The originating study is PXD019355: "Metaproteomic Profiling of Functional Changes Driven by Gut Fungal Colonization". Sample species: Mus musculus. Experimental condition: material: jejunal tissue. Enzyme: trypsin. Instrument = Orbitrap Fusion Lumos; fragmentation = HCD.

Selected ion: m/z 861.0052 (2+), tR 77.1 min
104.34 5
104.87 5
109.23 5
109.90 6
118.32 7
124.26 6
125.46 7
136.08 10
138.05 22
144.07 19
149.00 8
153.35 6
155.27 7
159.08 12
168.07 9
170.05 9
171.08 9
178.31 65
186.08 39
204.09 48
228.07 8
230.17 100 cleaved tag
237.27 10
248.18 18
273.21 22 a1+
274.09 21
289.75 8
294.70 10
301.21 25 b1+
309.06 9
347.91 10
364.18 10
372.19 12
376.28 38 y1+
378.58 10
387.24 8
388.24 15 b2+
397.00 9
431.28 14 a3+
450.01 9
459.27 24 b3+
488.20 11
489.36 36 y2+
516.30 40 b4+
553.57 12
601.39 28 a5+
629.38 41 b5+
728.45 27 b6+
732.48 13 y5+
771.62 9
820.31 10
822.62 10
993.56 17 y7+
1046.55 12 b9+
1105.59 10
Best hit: [+229.1629]-ASAGLVTC[+57.0215]GSVLK[+229.1629], probability 0.99
PTMs: a TMT 6/10/11-plex tag on the N-terminus, carbamidomethylation on C8 and a TMT 6/10/11-plex tag on K13 | Error: -0.0 ppm | Explained intensity: 47% | Bonds covered: 10 of 12 | From protein: Stromal cell-derived factor 2-like protein 1 (Sdf2l1, Q9ESP1) | Species: Mus musculus